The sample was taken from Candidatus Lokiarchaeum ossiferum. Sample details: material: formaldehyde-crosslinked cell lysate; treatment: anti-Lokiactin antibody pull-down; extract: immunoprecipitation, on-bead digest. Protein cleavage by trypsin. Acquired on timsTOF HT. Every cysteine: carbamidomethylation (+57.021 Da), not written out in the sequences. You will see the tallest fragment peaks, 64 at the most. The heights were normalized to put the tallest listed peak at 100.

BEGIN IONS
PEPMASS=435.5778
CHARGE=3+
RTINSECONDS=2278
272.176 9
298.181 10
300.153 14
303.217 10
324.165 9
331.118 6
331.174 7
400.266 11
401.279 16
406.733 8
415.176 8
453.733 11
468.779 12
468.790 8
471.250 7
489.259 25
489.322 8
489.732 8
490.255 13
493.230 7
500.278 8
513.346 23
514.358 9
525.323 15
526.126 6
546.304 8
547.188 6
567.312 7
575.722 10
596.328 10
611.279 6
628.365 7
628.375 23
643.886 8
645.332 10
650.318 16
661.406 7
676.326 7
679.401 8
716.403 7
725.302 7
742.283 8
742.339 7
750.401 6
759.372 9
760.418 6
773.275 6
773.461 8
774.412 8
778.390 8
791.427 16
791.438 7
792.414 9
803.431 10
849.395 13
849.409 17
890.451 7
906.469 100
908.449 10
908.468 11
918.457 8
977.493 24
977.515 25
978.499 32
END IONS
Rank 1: LTLADYDLPRK
Assignment confidence: 99%
PTMs: none | Molecular formula: C59H97N15O18 | Monoisotopic mass: 1303.7136 Da | Error: -1.6 ppm | Matched intensity: 35% | Bonds covered: 8 of 10 | Protein's organism: Candidatus Lokiarchaeum | Order not fixed by the main ion series: T2-L3, R10-K11
Annotated peaks:
303.22,y2
400.27,y3
513.35,y4
628.38,y5
791.44,y6
906.47,y7
453.73,y7(2+)
977.52,y8
489.26,y8(2+)
596.33,y10(2+)
774.41,y6-NH3
300.15,int(LAD)